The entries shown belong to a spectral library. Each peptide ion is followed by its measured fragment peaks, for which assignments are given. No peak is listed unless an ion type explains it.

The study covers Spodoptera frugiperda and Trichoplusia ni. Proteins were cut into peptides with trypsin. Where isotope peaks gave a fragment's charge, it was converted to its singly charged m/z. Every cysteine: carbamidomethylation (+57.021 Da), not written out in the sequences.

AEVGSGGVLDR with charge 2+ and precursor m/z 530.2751
112.087,2.0 imm R-NH3
117.066,1.8 int GS-CO
129.102,14.9 int VG-CO
145.061,3.2 int GS
157.097,9.7 int VG
158.092,4.0 y1-NH3
173.092,66.8 a2
175.119,50.3 y1
201.087,93.2 b2
201.123,7.3 int EV-CO
211.108,3.1 int EV-H2O
214.119,2.8 int GGV
229.117,2.3 int EV
244.129,2.6 int VGS
273.119,4.0 y2-NH3
290.146,6.2 y2
300.153,5.3 b3
386.204,6.2 y3-NH3
403.230,11.4 y3
502.299,4.1 y4
559.320,11.5 y5
616.341,26.3 y6
685.363,6.1 y7-H2O
703.373,27.3 y7
742.384,17.2 y8-H2O
743.375,4.2 y8-NH3
760.394,100.0 y8
841.450,7.8 y9-H2O
859.463,45.0 y9
970.492,2.0 y10-H2O
ID confidence: secure, 99%